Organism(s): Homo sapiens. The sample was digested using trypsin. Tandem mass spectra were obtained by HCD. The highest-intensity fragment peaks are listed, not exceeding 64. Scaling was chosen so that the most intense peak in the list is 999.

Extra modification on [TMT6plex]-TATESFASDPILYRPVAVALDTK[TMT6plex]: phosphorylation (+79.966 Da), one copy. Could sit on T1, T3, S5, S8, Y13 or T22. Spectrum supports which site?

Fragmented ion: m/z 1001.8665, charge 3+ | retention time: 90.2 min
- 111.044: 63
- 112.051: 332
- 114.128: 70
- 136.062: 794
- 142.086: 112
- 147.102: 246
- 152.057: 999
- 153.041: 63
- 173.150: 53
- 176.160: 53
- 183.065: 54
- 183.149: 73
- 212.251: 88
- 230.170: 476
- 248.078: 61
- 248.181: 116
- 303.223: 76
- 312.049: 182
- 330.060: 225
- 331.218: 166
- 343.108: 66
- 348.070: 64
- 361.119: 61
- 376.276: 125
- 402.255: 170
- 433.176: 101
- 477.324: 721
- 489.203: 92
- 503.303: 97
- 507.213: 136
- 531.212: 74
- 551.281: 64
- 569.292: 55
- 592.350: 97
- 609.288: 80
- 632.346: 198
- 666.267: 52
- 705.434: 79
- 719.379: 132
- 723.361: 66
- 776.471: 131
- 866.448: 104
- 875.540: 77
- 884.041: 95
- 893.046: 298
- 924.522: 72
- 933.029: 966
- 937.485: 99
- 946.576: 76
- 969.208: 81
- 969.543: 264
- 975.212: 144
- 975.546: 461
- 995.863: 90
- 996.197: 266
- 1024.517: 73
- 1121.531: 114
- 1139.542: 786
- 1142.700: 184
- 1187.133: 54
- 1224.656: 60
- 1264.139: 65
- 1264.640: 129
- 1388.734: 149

So it is Y13: [TMT6plex]-TATESFASDPILY[Phospho]RPVAVALDTK[TMT6plex]. Fits Y13, not S8: y14++ at 933.029, b8 at 1024.517 and b9 at 1139.542. b5 at 719.379, y14++ at 933.029 and b9 at 1139.542 can be matched with the modification on Y13, but not with it on S5. The modification must be on Y13, not on T22, to fit y2 at 477.324, y5 at 776.471 and y9 at 1142.700.

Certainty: high
Identified fragments: intact tag (230.170) | a1 (303.223) | b1 (331.218) | y1 (376.276) | b2 (402.255) | y2 (477.324) | b3 (503.303) | y3 (592.350) | b4 (632.346) | y4 (705.434) | b5 (719.379) | int PILY[Phospho]R (723.361) | y5 (776.471) | b6 (866.448) | y6 (875.540) | y14-NH3++ (924.522) | y14++ (933.029) | b7 (937.485) | y7 (946.576) | precursor-H3PO4+++ (969.208) | precursor-H3PO4+++ 13C (969.543) | precursor-H2O+++ (995.863) | precursor-NH3+++ (996.197) | b8 (1024.517) | b9-H2O (1121.531) | b9 (1139.542) | y9 (1142.700) | b21++ (1264.139) | b21++ 13C (1264.640)